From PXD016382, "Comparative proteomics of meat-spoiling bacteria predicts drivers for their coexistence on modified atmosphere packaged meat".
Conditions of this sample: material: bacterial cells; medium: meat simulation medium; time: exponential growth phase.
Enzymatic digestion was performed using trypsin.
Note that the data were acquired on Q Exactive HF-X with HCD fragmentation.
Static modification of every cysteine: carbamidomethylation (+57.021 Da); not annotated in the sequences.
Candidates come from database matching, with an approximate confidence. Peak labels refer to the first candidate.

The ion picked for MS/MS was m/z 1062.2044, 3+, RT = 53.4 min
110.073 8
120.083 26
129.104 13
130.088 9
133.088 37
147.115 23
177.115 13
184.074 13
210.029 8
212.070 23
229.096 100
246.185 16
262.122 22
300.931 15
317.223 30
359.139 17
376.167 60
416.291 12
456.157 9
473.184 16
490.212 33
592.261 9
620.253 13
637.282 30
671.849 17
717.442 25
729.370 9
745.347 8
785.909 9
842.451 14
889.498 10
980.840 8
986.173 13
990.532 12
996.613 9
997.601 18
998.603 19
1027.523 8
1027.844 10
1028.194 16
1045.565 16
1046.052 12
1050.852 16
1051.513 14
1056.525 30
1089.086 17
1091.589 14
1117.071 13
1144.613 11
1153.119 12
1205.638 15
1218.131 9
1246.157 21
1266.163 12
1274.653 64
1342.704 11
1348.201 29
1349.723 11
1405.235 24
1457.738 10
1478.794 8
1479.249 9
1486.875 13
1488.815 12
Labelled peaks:
y1 +K	147.12
y2 +V	246.19
y3 +A	317.22
y4 +V	416.29
y7 +GML	717.44
y9 +GD	889.50
y10 +T	990.53
y11 +T	1091.59
y12 +N	1205.64
y13 +H	1342.70
y13^2	671.85
y14 +D	1457.74
y14^2	729.37
y15^2 +L	785.91
y16^2 +L	842.45
y20^2	1045.57
y21^2 +S	1089.09
y22^2 +Q	1153.12
y24^2 +GE	1246.16
y25^2 +G	1274.65
y26^2 +F	1348.20
y27^2 +N	1405.24
y28^3 +F	986.17
b2 +NN	229.10
b3 +F	376.17
b4 +N	490.21
b5 +F	637.28
y1-H2O	129.10
y1-NH3	130.09
y22-NH3^2	1144.61
y25-NH3^2	1266.16
b2-NH3	212.07
b3-NH3	359.14
b4-NH3	473.18
b5-NH3	620.25
precursor-NH3^3	1056.53
internal NF	262.12
immonium H	110.07
immonium F	120.08
Assignment: NNFNFGGEQSGHIVLLDHNTTGDGMLVAVK
Est. probability: 0.99
Mods: none | Formula: C138H214N40O45S | Calculated mass: 3183.5407 Da | Precursor error: +15.9 ppm | Share of listed intensity explained: 73% | Bond coverage: 21 of 29 | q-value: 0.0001 | Source protein: Phosphoglucosamine mutase (glmM, A0A1D2JTH2) | Position in protein: 320-349 | Precursor neutral mass: 3183.591 Da